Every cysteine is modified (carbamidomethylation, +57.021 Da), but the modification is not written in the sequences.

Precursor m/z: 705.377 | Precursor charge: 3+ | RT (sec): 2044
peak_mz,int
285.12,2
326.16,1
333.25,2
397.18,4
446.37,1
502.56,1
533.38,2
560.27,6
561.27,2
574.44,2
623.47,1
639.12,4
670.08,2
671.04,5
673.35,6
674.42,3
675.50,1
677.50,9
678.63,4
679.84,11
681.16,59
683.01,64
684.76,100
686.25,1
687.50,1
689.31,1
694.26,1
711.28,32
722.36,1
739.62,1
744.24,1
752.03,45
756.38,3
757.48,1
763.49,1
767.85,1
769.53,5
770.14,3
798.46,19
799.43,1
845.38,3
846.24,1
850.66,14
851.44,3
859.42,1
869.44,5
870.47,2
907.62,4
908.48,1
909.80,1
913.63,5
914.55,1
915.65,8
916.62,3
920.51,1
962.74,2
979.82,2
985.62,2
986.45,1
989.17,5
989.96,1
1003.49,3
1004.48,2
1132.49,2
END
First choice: HFSDIVGIIEGSGLDEAVKK (confidence 99%)
Chemical formula: C94H152N24O31 | Calculated monoisotopic mass: 2113.1055 Da | Explained intensity: 9% | Bond coverage: 5 of 19 | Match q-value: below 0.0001 | From protein: Pyridinium-3,5-bisthiocarboxylic acid mononucleotide nickel insertion protein (larC, A0ABT5USZ5) | Residues: 73-92 | Species: Eubacterium limosum | Order not fixed by the main ion series: S3-G7, I9-E10, G11-K20
Annotated peaks: 671.04 y13-H2O++, 679.84 y13++, 756.38 b7, 757.48 b7 iso1, 869.44 b8, 870.47 b8 iso1, 915.65 y18++, 989.17 y19++, 1003.49 y10, 1004.48 y10 iso1

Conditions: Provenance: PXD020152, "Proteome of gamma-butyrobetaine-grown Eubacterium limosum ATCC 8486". Sampled organism(s): Eubacterium limosum. Sample conditions: strain: ATCC 8486; genome: CP019962.1; material: cells; treatment: gamma-butyrobetaine as growth substrate; dose: 50 mM; medium: defined anaerobic low salt medium. The protease here was trypsin. The peptides were measured on Orbitrap Fusion. Low-resolution MS/MS; allow 0.5 m/z on fragment masses.